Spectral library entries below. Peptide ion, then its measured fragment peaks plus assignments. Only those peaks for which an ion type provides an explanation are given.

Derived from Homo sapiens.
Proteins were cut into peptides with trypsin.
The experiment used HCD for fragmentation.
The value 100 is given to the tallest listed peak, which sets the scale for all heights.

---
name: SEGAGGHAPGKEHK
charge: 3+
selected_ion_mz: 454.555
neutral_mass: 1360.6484
msms:
- [102.055, 6, "imm. E"]
- [110.072, 21, "imm. H"]
- [129.102, 37, "y1-H2O"]
- [130.086, 11, "y1-NH3"]
- [147.113, 21, "y1"]
- [189.087, 100, "a2"]
- [195.088, 3, "internal GH"]
- [209.103, 5, "internal HA"]
- [217.082, 50, "b2"]
- [249.100, 3, "internal EH-H2O"]
- [252.110, 10, "internal GGH"]
- [266.162, 15, "y2-H2O"]
- [267.110, 3, "internal EH"]
- [274.105, 8, "b3"]
- [284.171, 16, "y2"]
- [323.145, 9, "internal AGGH"]
- [348.197, 3, "y6(2+)"]
- [509.261, 17, "y10(2+)"]
- [544.784, 9, "y11(2+)"]
- [549.276, 20, "internal PGKEH"]
- [564.289, 20, "y12-H2O(2+)"]
- [573.294, 58, "y12(2+)"]
- [598.333, 6, "y5"]
- [628.811, 3, "y13-H2O(2+)"]
- [695.383, 57, "y6"]
- [748.406, 3, "y7-H2O"]
- [766.423, 17, "y7"]
Confidence: 99%

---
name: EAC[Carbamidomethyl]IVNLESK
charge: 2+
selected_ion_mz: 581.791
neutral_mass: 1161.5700
msms:
- [102.056, 23, "a1"]
- [129.103, 95, "y1-H2O"]
- [130.087, 20, "y1-NH3"]
- [133.043, 100, "imm. C(cam)"]
- [147.113, 29, "y1"]
- [173.092, 33, "a2"]
- [183.077, 28, "b2-H2O"]
- [201.089, 8, "b2"]
- [216.135, 11, "y2-H2O"]
- [234.145, 46, "y2"]
- [327.202, 23, "internal IVN"]
- [343.107, 81, "b3-H2O"]
- [345.177, 31, "y3-H2O"]
- [357.176, 12, "internal NLE"]
- [361.118, 14, "b3"]
- [363.188, 20, "y3"]
- [476.271, 16, "y4"]
- [590.314, 33, "y5"]
- [689.382, 63, "y6"]
- [802.468, 20, "y7"]
- [962.499, 8, "y8"]
Confidence: 99%

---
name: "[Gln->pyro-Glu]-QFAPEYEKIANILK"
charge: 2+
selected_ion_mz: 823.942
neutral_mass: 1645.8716
msms:
- [101.072, 6, "imm. Q"]
- [102.056, 7, "imm. E"]
- [120.081, 28, "imm. F"]
- [129.102, 72, "y1-H2O"]
- [130.087, 35, "y1-NH3"]
- [136.076, 23, "imm. Y"]
- [141.102, 7, "internal AP-CO"]
- [147.113, 55, "y1"]
- [169.098, 7, "internal AP"]
- [186.088, 11, "internal AN"]
- [199.108, 47, "internal PE-CO"]
- [200.139, 9, "internal NI-CO"]
- [227.103, 100, "internal PE"]
- [228.133, 7, "internal NI"]
- [231.113, 15, "a2"]
- [240.134, 10, "internal EK-H2O"]
- [242.186, 8, "y2-H2O"]
- [258.145, 5, "internal EK"]
- [259.109, 7, "b2"]
- [260.197, 33, "y2"]
- [265.119, 7, "internal EY-CO"]
- [293.113, 9, "internal EY"]
- [298.140, 9, "internal APE"]
- [299.171, 25, "internal IAN"]
- [373.280, 6, "y3"]
- [390.167, 25, "internal PEY"]
- [412.257, 11, "internal IANI"]
- [427.197, 8, "b4"]
- [487.325, 11, "y4"]
- [519.208, 27, "internal PEYE"]
- [546.327, 5, "y9(2+)"]
- [556.241, 13, "b5"]
- [558.362, 23, "y5"]
- [647.300, 15, "internal PEYEK"]
- [659.374, 19, "y11(2+)"]
- [671.445, 16, "y6"]
- [742.377, 9, "b13-NH3(2+)"]
- [760.388, 10, "internal PEYEKI"]
- [799.541, 17, "y7"]
- [1071.517, 5, "b9-H2O"]
- [1089.530, 10, "b9"]
- [1091.650, 21, "y9"]
- [1220.690, 5, "y10"]
- [1274.604, 10, "b11"]
- [1317.740, 7, "y11"]
Confidence: 99%